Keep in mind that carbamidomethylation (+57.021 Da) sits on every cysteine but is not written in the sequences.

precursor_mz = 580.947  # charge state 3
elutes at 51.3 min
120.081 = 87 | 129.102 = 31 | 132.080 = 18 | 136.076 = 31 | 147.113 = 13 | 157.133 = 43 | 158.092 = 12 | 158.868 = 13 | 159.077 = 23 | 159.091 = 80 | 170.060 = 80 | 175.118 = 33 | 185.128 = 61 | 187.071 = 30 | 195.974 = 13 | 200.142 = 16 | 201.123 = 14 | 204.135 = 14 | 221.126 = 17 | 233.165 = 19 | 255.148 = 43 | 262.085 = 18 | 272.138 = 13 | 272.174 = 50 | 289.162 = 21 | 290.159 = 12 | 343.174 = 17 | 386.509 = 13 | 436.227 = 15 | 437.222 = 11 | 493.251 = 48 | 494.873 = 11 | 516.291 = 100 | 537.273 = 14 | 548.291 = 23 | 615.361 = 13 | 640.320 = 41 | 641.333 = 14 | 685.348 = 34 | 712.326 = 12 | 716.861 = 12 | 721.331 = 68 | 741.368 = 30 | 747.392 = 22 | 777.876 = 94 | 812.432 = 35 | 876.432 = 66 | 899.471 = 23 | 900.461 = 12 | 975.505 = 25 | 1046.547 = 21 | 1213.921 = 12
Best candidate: WLERPCSATFGFGGR 0.99
Elemental formula: C78H113N23O21S; Calculated mass: 1739.8202 Da; Backbone bonds with an ion: 8 of 14; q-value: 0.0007
Annotated peaks: y14++ at 777.88 | imm F at 120.08 | imm W at 159.09 | y13++ at 721.33 | a2 at 272.17 | y5 at 493.25 | y6 at 640.32 | y1 at 175.12 | y7 at 741.37 | y3 at 289.16 | y4 at 436.23 | y3-NH3 at 272.14 | y13-H2O++ at 712.33 | y1-NH3 at 158.09

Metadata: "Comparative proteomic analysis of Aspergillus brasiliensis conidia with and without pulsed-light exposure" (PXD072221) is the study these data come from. The sample comes from Aspergillus brasiliensis CBS 101740. Sample conditions: strain: CBS 101740; material: conidia; treatment: untreated control; dose: 0 J/cm2. Protease for the digest: trypsin. The instrument in this experiment was Q Exactive HF.